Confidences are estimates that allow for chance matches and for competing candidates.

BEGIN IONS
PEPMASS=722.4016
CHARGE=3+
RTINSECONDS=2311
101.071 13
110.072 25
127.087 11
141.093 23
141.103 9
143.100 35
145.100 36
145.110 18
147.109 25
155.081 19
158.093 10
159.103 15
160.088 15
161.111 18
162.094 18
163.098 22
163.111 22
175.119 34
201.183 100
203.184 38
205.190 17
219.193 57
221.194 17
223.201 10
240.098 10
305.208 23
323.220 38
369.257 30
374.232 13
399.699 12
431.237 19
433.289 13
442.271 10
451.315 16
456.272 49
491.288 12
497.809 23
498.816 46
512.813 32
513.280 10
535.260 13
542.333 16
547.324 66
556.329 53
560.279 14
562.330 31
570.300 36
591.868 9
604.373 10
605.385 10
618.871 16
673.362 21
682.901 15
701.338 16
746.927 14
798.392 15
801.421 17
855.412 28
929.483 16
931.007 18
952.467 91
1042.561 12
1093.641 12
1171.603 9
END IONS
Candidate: (itraq8)-K(itraq8)QEELQQLEQQR
Est. probability: 90%
Not ruled out: none
PTMs: an iTRAQ 8-plex tag on the N-terminus and an iTRAQ 8-plex tag on K1
Calculated monoisotopic mass: 2164.2062 Da
Protein: Plectin (PLEC, Q15149)
Residues: 2706-2717
Fragment assignments: 101.071 is imm Q; 158.093 is y1-NH3; 175.119 is y1; 369.257 is b1(2+); 431.237 is y3; 433.289 is b2(2+); 497.809 is b3(2+); 513.280 is y8-NH3(2+); 560.279 is y4; 562.330 is b4(2+); 618.871 is b5(2+); 673.362 is y5; 682.901 is b6(2+); 746.927 is b7(2+); 801.421 is y6; 929.483 is y7; 1042.561 is y8; 1171.603 is y9

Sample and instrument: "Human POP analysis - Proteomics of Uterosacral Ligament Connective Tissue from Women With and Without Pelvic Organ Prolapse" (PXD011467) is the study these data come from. Source species: Homo sapiens. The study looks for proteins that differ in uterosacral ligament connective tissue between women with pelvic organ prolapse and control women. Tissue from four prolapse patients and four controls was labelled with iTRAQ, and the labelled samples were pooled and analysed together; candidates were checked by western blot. Sample details: material: uterosacral ligament connective tissue. Digestion: trypsin. Acquisition instrument: Q Exactive.